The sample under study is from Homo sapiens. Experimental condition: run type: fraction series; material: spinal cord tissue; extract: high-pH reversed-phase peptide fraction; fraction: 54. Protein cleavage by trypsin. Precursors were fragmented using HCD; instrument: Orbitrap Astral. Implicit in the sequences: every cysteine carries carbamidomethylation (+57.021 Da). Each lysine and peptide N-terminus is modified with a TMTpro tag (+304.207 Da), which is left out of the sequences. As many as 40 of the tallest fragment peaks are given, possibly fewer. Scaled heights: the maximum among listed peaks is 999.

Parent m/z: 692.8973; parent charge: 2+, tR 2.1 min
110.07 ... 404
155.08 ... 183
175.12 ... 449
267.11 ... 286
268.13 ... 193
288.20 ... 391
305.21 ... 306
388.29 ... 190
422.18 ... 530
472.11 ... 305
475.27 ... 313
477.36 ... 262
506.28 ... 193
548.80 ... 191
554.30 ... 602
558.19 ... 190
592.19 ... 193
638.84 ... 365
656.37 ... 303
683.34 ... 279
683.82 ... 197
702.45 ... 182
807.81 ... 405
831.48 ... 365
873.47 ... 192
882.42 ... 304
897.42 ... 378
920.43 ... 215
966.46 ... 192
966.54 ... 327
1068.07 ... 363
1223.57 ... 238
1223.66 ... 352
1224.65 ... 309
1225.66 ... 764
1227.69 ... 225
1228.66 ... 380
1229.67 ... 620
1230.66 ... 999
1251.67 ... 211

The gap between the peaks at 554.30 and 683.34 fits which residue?
The gap is 129.04, which matches glutamate (E), residue mass 129.04.

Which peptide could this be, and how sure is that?
1. NVIAEHEIR 99%

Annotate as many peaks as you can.
554.30 -> y4; 175.12 -> y1; 110.07 -> imm(H); 288.20 -> y2; 831.48 -> b5; 966.54 -> y8; 305.21 -> cleaved tag; 683.34 -> y5; 702.45 -> b4

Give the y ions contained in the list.
y1, y2, y4, y5 and y8.

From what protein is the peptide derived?
Ankyrin repeat and SAM domain-containing protein 1A (ANKS1A, Q92625), residues 999 to 1007.

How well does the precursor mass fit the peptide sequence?
Error +0.4 ppm vs. calculated m/z 692.8970.

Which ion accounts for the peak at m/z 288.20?
The signal at m/z 288.20 corresponds to y2, namely the last 2 residues (IR), charge 1+.